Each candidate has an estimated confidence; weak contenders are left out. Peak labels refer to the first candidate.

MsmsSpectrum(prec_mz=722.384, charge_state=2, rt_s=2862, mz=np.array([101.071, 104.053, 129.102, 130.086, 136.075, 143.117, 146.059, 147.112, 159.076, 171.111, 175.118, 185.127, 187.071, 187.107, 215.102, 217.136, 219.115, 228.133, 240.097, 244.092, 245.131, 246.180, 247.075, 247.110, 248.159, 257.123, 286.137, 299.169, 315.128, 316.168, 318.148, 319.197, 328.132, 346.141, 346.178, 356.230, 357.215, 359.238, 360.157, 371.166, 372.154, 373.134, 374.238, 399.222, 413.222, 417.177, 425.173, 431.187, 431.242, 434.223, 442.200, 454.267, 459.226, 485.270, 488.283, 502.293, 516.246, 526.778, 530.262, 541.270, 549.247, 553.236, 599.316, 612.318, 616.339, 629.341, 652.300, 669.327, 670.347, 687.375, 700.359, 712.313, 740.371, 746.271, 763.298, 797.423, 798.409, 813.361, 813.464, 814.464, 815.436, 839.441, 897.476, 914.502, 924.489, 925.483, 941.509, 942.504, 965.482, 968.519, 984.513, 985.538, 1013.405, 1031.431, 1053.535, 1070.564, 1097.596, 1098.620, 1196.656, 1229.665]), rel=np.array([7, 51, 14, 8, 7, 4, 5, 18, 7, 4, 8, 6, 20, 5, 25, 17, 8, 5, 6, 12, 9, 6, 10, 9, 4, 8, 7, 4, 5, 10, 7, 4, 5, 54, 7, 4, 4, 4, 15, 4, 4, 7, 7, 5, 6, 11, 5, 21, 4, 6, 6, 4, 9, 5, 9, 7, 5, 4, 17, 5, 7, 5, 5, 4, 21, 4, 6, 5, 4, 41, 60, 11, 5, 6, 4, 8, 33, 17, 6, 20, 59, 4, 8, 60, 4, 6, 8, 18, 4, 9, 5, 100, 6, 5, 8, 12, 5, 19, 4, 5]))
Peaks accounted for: {"101.071": "imm Q", "104.053": "imm M", "129.102": "y1-H2O", "130.086": "y1-NH3", "143.117": "AV-CO internal", "147.112": "y1", "171.111": "AV internal", "185.127": "IA internal", "187.107": "a2", "215.102": "b2", "217.136": "MI-CO internal", "228.133": "VQ internal", "245.131": "MI internal", "246.180": "y2", "247.075": "DM internal", "257.123": "QQ internal", "299.169": "AVQ internal", "316.168": "MIA internal", "318.148": "a3", "328.132": "b3-H2O", "346.141": "b3", "356.230": "y3-H2O", "357.215": "y3-NH3", "360.157": "DMI internal", "371.166": "NQQ internal", "374.238": "y3", "442.200": "QANQ internal", "459.226": "b4", "485.270": "y4-NH3", "502.293": "y4", "530.262": "b5", "599.316": "y5-NH3", "616.339": "y5", "670.347": "y6-NH3", "687.375": "y6", "798.409": "y7-NH3", "815.436": "y7", "897.476": "y8-NH3", "914.502": "y8", "968.519": "y9-NH3", "985.538": "y9", "1098.620": "y10", "1229.665": "y11"}
Shortlist:
- VDMIAVQANQQVK: 99%
Modified residues: none | Formula: C61H106N18O20S | Theoretical neutral mass: 1442.7551 Da | Observed mass: 1442.753 Da

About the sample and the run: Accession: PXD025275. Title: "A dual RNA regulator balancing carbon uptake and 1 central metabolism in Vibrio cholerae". The sample under study is from Vibrio cholerae O1 biovar El Tor str. N16961. Sample details: material: cell lysate immunoprecipitate; genotype: wild type with SPA-tagged vcdP over-expression plasmid; treatment: anti-FLAG pull-down; medium: LB; time: mid-log phase. The digestion used trypsin. Spectra were recorded on Q Exactive Plus using HCD fragmentation.